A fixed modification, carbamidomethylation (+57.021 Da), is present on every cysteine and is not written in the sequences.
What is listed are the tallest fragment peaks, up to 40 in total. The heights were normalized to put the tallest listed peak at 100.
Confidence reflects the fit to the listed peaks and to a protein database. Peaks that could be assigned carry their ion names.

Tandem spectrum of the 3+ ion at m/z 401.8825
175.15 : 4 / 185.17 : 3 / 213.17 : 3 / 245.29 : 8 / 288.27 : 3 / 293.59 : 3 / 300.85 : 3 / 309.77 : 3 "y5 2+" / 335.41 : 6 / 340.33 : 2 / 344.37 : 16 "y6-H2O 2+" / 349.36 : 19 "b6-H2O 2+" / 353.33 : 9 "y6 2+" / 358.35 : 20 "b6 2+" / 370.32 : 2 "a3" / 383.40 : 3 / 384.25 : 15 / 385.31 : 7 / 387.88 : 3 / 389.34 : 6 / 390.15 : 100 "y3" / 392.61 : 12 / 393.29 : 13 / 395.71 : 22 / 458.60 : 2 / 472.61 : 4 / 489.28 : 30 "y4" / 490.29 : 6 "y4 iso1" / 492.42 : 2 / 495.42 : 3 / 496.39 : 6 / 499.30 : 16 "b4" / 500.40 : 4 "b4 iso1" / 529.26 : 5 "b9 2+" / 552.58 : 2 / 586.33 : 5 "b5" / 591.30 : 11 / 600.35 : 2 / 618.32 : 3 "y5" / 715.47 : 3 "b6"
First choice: RQLTSEVENK
Assignment confidence: high, 99%
Molecular formula: C49H86N16O19
Calculated mass: 1202.6255 Da
Explained intensity: 62%
Backbone bonds with an ion: 5 of 9

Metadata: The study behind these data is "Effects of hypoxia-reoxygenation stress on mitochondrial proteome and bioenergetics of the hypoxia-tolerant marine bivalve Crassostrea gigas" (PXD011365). The origin of the sample is Magallana gigas. Sample conditions: material: gill mitochondria; extract: phosphoprotein-enriched mitochondrial proteins. Proteolysis: trypsin. The method of fragmentation was CID. The fragment scans are low resolution (about ±0.5 m/z).